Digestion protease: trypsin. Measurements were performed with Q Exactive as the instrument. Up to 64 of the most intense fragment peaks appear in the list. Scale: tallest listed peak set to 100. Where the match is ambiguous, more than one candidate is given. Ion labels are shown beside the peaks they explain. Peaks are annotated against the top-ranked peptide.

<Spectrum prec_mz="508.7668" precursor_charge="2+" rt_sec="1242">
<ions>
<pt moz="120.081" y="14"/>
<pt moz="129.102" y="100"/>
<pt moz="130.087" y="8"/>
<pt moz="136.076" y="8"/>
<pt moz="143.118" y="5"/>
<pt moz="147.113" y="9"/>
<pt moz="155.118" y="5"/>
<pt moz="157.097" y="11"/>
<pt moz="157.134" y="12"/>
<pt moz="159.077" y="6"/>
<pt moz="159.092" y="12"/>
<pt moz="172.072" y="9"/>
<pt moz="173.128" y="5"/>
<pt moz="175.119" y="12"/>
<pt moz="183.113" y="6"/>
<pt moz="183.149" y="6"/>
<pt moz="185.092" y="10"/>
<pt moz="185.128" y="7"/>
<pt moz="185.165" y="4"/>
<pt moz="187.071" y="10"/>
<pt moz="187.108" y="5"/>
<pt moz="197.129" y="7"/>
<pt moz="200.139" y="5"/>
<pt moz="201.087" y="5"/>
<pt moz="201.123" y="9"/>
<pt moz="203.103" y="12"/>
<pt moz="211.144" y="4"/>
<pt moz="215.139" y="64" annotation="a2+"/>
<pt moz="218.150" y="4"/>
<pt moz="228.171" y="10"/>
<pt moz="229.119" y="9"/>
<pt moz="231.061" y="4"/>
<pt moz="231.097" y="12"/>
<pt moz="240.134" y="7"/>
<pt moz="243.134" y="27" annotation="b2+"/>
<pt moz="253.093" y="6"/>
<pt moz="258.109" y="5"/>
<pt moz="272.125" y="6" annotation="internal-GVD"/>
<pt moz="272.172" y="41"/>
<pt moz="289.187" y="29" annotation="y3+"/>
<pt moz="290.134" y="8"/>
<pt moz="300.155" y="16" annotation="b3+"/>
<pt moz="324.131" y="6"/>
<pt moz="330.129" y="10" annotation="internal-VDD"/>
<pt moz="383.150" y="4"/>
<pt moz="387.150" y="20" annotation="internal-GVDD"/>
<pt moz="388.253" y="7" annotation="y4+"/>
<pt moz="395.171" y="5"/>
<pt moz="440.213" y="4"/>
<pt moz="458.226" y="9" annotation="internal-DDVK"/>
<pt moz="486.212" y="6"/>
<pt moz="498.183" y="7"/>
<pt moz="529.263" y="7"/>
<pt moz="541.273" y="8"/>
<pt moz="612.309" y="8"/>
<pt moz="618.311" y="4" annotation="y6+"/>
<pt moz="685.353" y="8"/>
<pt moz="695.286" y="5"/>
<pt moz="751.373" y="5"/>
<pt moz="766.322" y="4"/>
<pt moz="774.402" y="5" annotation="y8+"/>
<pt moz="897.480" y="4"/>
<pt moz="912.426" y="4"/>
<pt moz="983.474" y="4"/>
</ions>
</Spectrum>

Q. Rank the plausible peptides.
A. LEGVDDVKAA [98%]

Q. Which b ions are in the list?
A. b2 and b3.

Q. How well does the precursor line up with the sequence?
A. Referenced to the computed m/z of 508.7666, the error is +0.4 ppm.

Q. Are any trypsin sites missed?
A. The sequence shows 1: after K8.